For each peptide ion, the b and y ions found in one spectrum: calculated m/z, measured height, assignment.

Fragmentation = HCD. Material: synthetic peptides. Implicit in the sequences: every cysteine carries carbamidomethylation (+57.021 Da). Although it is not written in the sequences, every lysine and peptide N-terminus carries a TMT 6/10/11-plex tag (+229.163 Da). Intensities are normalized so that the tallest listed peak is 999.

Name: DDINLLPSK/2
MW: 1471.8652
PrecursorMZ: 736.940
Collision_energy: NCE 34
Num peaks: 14
345.197 200 b1
376.276 210 y1
460.224 569 b2
463.308 60 y2
560.361 999 y3
573.308 110 b3
673.445 150 y4
687.351 210 b4
786.529 30 y5
800.435 230 b5
900.572 50 y6
913.519 230 b6
1013.656 40 y7
1128.683 10 y8

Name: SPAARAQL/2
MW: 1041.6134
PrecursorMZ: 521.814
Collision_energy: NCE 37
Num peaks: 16
132.102 70 y1
260.160 70 y2
317.202 999 b1
331.198 30 y3
356.719 569 b5++
363.716 60 y7++
392.237 140 b6++
414.255 10 b2
456.267 400 b7++
485.292 649 b3
487.299 40 y4
556.329 400 b4
558.336 60 y5
629.373 60 y6
726.426 959 y7
783.467 20 b6

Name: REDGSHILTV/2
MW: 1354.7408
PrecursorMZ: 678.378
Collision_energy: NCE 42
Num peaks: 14
110.071 310 immonium H
219.134 70 y2
386.271 40 b1
387.701 130 b5++
421.224 30 y8++
456.230 999 b6++
512.772 170 b7++
515.314 20 b2
569.314 40 b8++
630.341 120 b3
687.362 20 b4
774.394 130 b5
911.453 180 b6
1024.537 10 b7

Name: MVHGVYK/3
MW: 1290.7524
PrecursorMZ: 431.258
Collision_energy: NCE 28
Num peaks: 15
270.173 50 y2++
299.173 589 b3++
327.683 969 b4++
361.211 80 b1
376.276 280 y1
377.218 210 b5++
416.748 70 y5++
458.749 30 b6++
460.279 539 b2
539.339 999 y2
597.338 100 b3
638.407 140 y3
654.359 110 b4
695.429 350 y4
753.428 20 b5

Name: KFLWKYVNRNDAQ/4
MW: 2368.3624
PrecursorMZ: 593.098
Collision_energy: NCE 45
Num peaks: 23
147.076 833 y1
218.114 178 y2
294.218 688 b1++
367.752 999 b2++
424.294 910 b3++
464.311 888 b5+++
517.334 278 b4++
518.665 555 b6+++
551.688 289 b7+++
587.428 333 b1
589.702 311 b8+++
603.284 111 y5
668.862 100 y9++
695.963 89 b5++
717.327 144 y6
718.093 100 b11+++
734.497 189 b2
761.902 166 y10++
816.396 233 y7
847.581 178 b3
884.050 100 b8++
891.978 100 y12++
979.459 289 y8

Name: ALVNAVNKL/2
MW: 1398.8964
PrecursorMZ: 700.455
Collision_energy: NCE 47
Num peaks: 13
301.207 999 b1
414.291 539 b2
489.360 70 y2
513.360 190 b3
603.403 90 y3
627.403 250 b4
698.440 130 b5
702.471 40 y4
773.508 20 y5
797.508 30 b6
887.551 30 y6
911.551 20 b7
986.620 10 y7

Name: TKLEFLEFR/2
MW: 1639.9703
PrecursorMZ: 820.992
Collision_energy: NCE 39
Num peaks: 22
175.119 460 y1
322.187 999 y2
331.218 90 b1
451.230 40 y3
465.805 280 b4++
539.339 300 b5++
564.314 40 y4
595.881 220 b6++
655.887 40 y8++
660.402 350 b7++
688.476 130 b2
711.382 220 y5
733.937 90 b8++
801.560 70 b3
840.425 50 y6
930.602 180 b4
953.509 50 y7
1077.671 130 b5
1190.755 80 b6
1310.767 50 y8
1319.797 110 b7
1466.866 80 b8

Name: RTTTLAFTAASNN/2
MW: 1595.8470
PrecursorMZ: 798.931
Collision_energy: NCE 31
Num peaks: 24
133.061 130 y1
247.104 310 y2
334.136 230 y3
386.271 40 b1
405.173 130 y4
437.271 110 b6++
476.210 60 y5
487.319 20 b2
510.806 230 b7++
561.329 559 b8++
577.258 50 y6
596.848 929 b9++
632.367 999 b10++
675.883 579 b11++
689.414 30 b4
732.904 529 b12++
795.363 10 y8
802.498 120 b5
873.536 170 b6
1020.604 170 b7
1121.652 120 b8
1192.689 160 b9
1263.726 170 b10
1350.758 80 b11

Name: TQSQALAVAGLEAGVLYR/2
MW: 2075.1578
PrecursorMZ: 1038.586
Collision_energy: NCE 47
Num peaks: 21
175.119 999 y1
331.218 879 b1
338.182 220 y2
451.266 150 y3
459.276 599 b2
546.308 400 b3
550.335 80 y4
607.356 110 y5
674.367 809 b4
678.393 360 y6
745.404 949 b5
807.436 60 y7
858.488 450 b6
920.520 40 y8
929.525 430 b7
977.541 40 y9
1028.594 110 b8
1048.579 90 y10
1147.647 70 y11
1156.652 50 b10
1218.684 80 y12

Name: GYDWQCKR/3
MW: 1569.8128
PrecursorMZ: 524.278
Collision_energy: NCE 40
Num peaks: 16
175.119 420 y1
266.692 50 y2++
287.192 160 b1
346.707 30 y3++
410.737 30 y4++
450.255 170 b2
503.776 689 y5++
532.377 10 y2
561.290 30 y6++
565.282 999 b3
642.821 20 y7++
692.407 20 y3
751.361 70 b4
820.466 20 y4
879.420 40 b5
1039.450 10 b6

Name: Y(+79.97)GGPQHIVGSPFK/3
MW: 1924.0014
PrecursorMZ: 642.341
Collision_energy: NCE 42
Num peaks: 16
310.702 20 y3++
376.276 380 y1
473.200 70 b1
475.210 310 b6++
523.344 80 y2
530.221 50 b2
531.752 40 b7++
587.243 450 b3
620.397 390 y3
684.296 70 b4
707.429 100 y4
764.450 290 y5
812.354 999 b5
863.519 260 y6
949.413 40 b6
976.603 40 y7

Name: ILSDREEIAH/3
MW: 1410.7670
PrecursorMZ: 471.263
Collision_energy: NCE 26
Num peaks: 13
156.077 360 y1
227.114 40 y2
343.254 20 b1
377.696 40 y6++
407.753 20 b5++
456.338 10 b2
472.274 10 b6++
536.795 210 b7++
543.370 10 b3
593.337 290 b8++
598.283 10 y5
628.856 999 b9++
658.397 60 b4

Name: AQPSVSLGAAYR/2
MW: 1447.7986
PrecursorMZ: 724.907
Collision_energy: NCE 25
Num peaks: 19
175.119 270 y1
301.207 470 b1
338.182 20 y2
409.219 30 y3
429.266 999 b2
480.257 10 y4
537.278 40 y5
574.807 20 y11++
613.351 40 b4
650.362 30 y6
712.419 70 b5
737.394 60 y7
799.451 40 b6
912.535 30 b7
1020.547 360 y10
1040.594 30 b9
1111.631 40 b10
1148.606 90 y11
1274.694 30 b11